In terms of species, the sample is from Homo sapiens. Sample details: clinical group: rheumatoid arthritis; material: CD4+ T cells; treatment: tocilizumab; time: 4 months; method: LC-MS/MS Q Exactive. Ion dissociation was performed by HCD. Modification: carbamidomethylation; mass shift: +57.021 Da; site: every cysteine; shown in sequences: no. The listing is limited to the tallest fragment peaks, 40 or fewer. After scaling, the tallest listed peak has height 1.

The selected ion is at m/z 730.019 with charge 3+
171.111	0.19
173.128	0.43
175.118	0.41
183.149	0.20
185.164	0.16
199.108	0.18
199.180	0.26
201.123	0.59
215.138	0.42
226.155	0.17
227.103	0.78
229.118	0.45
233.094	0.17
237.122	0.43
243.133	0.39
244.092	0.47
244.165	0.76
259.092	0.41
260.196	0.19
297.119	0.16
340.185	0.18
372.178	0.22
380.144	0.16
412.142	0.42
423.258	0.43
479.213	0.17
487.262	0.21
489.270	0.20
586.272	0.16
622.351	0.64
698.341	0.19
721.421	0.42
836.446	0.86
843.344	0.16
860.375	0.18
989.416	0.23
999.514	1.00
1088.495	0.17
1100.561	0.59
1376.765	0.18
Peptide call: MEKDQVEEVTYDVAQYIK
Certainty: confident, 99%
Formula: C96H150N22O34S; Calculated monoisotopic mass: 2187.0406 Da; Matched intensity: 58%; Taxon: Homo sapiens; Precursor neutral mass: 2187.035 Da
Assigned peaks:
171.111  int(VA)
173.128  int(VT-CO)
201.123  int(VT)
229.118  int(VE)
233.094  a2
244.092  b4-NH3 2+
259.092  int(EE)
260.196  y2
380.144  int(TYD)
423.258  y3
479.213  int(VTYD)
586.272  b10-H2O 2+
622.351  y5
721.421  y6
836.446  y7
843.344  b7-NH3
860.375  b7
989.416  b8
999.514  y8
1088.495  b9
1100.561  y9